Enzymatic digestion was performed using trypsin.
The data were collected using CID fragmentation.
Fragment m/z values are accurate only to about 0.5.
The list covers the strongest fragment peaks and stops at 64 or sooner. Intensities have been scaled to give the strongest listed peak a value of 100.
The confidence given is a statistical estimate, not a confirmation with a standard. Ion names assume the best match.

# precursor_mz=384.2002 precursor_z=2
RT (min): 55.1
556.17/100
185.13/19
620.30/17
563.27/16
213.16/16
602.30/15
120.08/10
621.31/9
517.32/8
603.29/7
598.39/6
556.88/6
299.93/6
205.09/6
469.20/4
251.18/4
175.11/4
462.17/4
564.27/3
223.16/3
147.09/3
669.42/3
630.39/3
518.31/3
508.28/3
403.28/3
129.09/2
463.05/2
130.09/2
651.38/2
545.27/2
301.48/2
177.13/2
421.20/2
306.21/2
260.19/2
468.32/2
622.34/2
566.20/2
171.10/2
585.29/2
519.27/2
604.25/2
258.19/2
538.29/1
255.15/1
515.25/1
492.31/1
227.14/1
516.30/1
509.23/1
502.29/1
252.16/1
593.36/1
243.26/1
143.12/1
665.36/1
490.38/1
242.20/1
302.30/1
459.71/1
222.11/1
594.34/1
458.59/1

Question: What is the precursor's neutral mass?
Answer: The value is 766.386 Da, the product of (m/z − 1.00728) and 2.

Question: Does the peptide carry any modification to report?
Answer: No, there is none to report.

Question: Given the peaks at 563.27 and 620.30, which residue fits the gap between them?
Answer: The match is glycine (G): gap 57.03, residue mass 57.02.

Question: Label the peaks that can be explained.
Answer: y1 = 147.09 | y4 = 462.17 | y5 = 563.27 | y6 = 620.30 | b2 = 205.09 | b5 = 508.28 | b6 = 621.31 | y1-H2O = 129.09 | y5-H2O = 545.27 | y6-H2O = 602.30 | b4-H2O = 403.28 | y5 13C = 564.27 | b6 13C = 622.34

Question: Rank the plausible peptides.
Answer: FGTDSLK 0.99

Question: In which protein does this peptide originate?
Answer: Leucine dehydrogenase (AZI87_12035, A0A161PS27, Bdellovibrio bacteriovorus), residues 172 to 178 (not unique: other genes encoding it, 2).

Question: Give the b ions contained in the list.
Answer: b2, b5 and b6.

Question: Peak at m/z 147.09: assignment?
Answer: What appears at m/z 147.09 is y1, namely the last residue (K), charge 1+.

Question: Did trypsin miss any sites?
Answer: No site was missed.